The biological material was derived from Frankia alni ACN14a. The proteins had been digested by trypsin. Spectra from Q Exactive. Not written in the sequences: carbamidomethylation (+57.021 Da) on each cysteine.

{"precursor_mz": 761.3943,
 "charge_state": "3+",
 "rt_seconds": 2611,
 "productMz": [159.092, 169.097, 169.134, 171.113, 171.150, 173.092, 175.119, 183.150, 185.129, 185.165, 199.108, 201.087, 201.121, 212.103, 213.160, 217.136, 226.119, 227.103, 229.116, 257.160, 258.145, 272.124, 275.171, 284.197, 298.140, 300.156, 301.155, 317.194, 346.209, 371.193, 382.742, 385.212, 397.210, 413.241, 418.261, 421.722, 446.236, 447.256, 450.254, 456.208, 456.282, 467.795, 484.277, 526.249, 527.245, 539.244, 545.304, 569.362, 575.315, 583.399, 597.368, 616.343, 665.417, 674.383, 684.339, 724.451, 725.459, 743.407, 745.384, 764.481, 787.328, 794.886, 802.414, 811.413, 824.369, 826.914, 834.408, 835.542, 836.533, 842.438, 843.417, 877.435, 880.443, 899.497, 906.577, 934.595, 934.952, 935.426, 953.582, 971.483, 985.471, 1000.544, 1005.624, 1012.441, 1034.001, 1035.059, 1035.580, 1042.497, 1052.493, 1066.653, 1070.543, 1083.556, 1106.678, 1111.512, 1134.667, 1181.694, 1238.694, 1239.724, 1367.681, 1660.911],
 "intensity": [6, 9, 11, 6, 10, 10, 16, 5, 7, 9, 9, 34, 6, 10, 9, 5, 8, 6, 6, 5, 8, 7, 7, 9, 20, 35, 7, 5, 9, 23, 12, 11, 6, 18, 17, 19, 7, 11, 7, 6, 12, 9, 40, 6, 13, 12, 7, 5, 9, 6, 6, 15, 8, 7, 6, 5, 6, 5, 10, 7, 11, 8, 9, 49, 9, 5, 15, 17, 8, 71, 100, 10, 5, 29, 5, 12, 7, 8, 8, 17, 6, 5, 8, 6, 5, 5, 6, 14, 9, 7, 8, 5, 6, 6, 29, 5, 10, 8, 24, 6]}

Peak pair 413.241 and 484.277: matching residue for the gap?
With a residue mass of 71.037, alanine (A) matches the gap of 71.036.

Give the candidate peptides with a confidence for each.
AEVIAIPPGTADM[Oxidation]TPQVQTAQK [high]

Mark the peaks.
a2 at 173.092, b2 at 201.087, y2-18 at 257.160, y2-17 at 258.145, y2 at 275.171, int. VIA at 284.197, b3 at 300.156, y3 at 346.209, b4 at 413.241, y4 at 447.256, y8^2 at 450.254, a5 at 456.282, b5 at 484.277, int. PPGTAD at 539.244, y5 at 575.315, b6 at 597.368, y6 at 674.383, y15^2 at 794.886, y16-64^2 at 811.413, y16-18^2 at 834.408, y16^2 at 843.417, y8 at 899.497, y9 at 1000.544

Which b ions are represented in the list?
b2, b3, b4, b5 and b6.

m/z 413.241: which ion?
Peak at m/z 413.241, assigned b4: the first 4 residues (AEVI), charge 1+.

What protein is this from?
Branched-chain amino acid ABC transporter, amino acid-binding protein (FRAAL3527, Q0RJZ0), residues 244 to 265.